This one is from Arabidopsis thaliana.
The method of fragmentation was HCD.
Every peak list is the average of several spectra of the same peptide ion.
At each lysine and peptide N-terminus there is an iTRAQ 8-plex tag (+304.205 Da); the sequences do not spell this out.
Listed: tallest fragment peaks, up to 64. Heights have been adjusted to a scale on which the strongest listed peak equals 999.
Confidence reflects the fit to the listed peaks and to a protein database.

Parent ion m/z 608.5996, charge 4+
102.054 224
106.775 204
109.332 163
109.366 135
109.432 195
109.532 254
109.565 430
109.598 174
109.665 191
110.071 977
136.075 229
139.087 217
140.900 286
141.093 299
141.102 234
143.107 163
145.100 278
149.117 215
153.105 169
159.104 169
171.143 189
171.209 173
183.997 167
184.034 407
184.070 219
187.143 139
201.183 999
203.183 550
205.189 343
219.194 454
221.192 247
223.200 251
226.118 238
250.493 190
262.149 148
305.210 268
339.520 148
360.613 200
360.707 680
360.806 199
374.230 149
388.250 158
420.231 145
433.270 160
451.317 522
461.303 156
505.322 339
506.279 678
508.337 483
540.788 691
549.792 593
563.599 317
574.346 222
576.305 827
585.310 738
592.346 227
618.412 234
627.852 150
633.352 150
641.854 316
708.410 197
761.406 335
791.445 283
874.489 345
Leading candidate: QAEQIHSAIINTIAEGK [near certain, 99%]
Modifications: only the fixed ones | Share of listed intensity explained: 38% | Bond coverage: 11 of 16 | Order taken from the database: A2-E3, I10-I13, A14-E15
Fragment ions:
451.32 → y1
508.34 → y2
708.41 → y4
433.27 → b1
633.35 → b3
761.41 → b4
874.49 → b5
506.28 → b6^2+
549.79 → b7^2+
585.31 → b8^2+
641.85 → b9^2+
540.79 → b7-H2O^2+
576.31 → b8-H2O^2+
102.05 → imm E
110.07 → imm H
305.21 → whole tag